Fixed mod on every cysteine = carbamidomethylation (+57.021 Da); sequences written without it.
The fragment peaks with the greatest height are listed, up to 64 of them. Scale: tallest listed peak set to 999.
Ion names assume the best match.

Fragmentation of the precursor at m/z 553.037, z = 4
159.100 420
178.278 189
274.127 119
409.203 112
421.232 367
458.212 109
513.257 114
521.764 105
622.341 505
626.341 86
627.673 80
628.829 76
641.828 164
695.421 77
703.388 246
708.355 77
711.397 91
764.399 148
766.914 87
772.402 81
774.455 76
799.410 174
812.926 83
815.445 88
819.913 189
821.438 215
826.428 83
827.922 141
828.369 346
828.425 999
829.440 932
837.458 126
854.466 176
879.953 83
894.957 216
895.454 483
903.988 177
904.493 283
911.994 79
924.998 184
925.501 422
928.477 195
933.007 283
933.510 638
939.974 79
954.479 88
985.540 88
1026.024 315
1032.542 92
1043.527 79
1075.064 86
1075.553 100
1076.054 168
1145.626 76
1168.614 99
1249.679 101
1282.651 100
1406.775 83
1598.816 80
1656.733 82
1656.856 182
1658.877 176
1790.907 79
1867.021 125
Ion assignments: 159.100 (z1) | 421.232 (z3) | 928.477 (z8) | 521.764 (z9^2) | 628.829 (z11^2) | 895.454 (c16^2) | 1043.527 (z9+H)
Candidates, best first: {"SSLYLLMETLNATTPHYVR": "probable, 90%"}
Mods: none
Intensity explained: 14%
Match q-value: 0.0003
Source protein: Unconventional myosin-Va (Myo5c, E9Q1F5)
Protein positions: 630-648
Protein's organism: Mus musculus
Observed mass: 2208.119 Da
Order taken from the database: S1-E8, T9-L10, A12-H16, Y17-V18

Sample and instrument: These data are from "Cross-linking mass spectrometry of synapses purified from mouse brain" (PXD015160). The biological material was derived from Mus musculus. The sample: material: hippocampal synaptosomes; treatment: DSSO cross-linking. The peptides come from proteins digested with trypsin. Recorded with ETD fragmentation (instrument: LTQ Orbitrap).